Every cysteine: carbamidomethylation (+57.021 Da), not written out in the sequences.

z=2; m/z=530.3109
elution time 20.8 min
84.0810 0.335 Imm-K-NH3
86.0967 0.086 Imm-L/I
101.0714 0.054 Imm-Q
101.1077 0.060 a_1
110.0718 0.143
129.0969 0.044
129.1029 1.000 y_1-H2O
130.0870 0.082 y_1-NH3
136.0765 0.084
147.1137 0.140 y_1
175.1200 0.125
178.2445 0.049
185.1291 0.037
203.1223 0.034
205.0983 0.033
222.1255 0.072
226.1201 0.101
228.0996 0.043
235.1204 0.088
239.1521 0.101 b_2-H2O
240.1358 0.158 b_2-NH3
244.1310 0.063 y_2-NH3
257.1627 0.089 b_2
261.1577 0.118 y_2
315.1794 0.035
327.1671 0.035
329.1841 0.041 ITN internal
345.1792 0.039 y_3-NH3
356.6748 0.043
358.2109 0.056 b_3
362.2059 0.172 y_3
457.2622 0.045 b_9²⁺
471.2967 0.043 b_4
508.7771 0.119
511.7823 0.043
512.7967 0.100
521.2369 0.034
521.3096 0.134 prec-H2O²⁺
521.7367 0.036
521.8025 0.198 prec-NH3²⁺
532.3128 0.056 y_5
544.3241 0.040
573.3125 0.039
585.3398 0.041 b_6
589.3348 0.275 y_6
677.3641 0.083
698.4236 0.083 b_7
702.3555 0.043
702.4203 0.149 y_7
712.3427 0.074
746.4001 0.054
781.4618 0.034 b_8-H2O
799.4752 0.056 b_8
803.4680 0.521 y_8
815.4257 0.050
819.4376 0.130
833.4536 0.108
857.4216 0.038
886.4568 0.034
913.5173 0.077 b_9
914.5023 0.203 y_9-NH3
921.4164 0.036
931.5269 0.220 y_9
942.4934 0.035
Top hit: KQTIGGITNK
Probability: 0.99
Elemental formula: C45H82N14O15; Calculated mass: 1058.6084 Da; Precursor mass error: -1.1 ppm; Cleavages seen: 9 of 9; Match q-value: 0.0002; Neutral mass: 1058.607 Da; Termini: one end was not made by the enzyme; Residues the ladder does not order: none

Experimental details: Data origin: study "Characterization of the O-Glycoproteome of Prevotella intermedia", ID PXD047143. The sample analysed here came from Prevotella intermedia ATCC 25611 = DSM 20706. Sample details: strain: ATCC 25611. Protease used: trypsin. The instrument was Orbitrap Fusion Lumos.